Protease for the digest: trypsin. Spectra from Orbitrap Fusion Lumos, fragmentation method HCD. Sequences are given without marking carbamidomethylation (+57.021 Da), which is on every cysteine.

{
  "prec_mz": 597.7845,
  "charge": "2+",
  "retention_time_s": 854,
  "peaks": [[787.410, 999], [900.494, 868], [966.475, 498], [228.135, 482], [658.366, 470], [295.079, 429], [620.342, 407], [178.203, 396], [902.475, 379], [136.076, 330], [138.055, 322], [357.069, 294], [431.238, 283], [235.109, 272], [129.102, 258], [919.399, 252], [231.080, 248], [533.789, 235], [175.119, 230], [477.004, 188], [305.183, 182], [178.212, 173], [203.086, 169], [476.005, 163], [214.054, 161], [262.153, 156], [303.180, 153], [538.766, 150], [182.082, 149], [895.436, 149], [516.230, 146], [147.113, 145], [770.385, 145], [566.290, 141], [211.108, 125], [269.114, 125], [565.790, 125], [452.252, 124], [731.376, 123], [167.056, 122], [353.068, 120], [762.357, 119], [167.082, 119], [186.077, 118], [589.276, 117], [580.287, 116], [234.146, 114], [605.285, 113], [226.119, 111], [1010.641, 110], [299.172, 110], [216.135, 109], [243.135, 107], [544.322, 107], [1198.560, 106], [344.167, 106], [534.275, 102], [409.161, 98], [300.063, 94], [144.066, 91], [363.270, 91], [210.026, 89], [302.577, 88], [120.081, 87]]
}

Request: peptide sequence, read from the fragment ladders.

The precursor at m/z 597.7845 with charge 2+ has a neutral mass of 1193.554 Da.

With water plus a proton (19.018) as the starting point, the y ladder from the C-terminus reads:
y1 175.119: +156.101 = R
y2 303.180: +128.061 = Q
y3 431.238: +128.058 = Q
y4 544.322: +113.084 = L/I
y5 658.366: +114.044 = N
y6 787.410: +129.044 = E
y7 900.494: +113.084 = L/I
Beyond the last y ion, up to the whole peptide (MH+): 294.07 = a mass that would fit M(+15.99) + M(+15.99)

Reading, N- to C-terminus: [294.07]LENLQQR (unresolved stretches are given as masses). Mass does not tell L from I, so L stands for either.

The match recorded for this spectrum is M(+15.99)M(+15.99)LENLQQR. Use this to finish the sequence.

The gap of 294.07 is M(+15.99)M(+15.99), calculated 294.071.
Total: 1193.553 Da calculated, 1193.554 Da from the precursor.

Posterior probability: 0.99
Interpreted peaks:
y1: 175.119
b2-CH4SO: 231.080
b2: 295.079
y2: 303.180
b3-CH4SO: 344.167
y3: 431.238
y4: 544.322
prec-CH4SO²⁺: 565.790
prec-CH4SO²⁺+i: 566.290
prec-NH3²⁺: 589.276
y5: 658.366
y6-NH3: 770.385
y6: 787.410
y7: 900.494